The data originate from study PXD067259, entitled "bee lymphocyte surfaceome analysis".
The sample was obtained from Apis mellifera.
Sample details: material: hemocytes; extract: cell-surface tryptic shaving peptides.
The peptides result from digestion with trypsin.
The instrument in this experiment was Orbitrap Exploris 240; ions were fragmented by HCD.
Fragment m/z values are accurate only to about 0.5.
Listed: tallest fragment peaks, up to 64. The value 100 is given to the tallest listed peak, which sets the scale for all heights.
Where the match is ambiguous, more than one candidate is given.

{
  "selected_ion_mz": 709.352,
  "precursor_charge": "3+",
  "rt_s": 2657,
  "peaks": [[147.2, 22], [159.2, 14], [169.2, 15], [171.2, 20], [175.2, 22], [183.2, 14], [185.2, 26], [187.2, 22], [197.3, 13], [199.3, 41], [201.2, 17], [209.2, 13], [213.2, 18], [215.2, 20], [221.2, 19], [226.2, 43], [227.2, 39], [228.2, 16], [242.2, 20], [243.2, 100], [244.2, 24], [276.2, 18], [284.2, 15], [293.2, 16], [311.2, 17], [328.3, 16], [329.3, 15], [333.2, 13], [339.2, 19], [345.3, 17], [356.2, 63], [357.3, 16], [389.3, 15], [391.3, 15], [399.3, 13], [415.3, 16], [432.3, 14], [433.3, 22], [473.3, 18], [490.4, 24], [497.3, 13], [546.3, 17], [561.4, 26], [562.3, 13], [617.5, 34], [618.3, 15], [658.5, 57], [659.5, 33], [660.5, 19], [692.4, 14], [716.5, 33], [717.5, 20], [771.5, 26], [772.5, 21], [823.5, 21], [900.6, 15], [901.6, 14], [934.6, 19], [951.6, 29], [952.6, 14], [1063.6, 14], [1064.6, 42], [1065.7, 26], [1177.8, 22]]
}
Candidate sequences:
  KDEEFLTEAYEIGQQGLR, 99%
Elemental formula: C93H144N24O33
Calculated monoisotopic mass: 2125.0328 Da
Matched intensity: 23%
Bonds covered: 8 of 17
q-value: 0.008
Organism: Apis mellifera
Interpreted peaks:
175.2	y1
187.2	b3++
226.2	b2-H2O
328.3	y3-NH3
345.3	y3
356.2	b3-NH3
357.3	b3-NH3 13C
432.3	b7++
473.3	y4
658.5	y6
771.5	y7
900.6	y8
1063.6	y9 or b9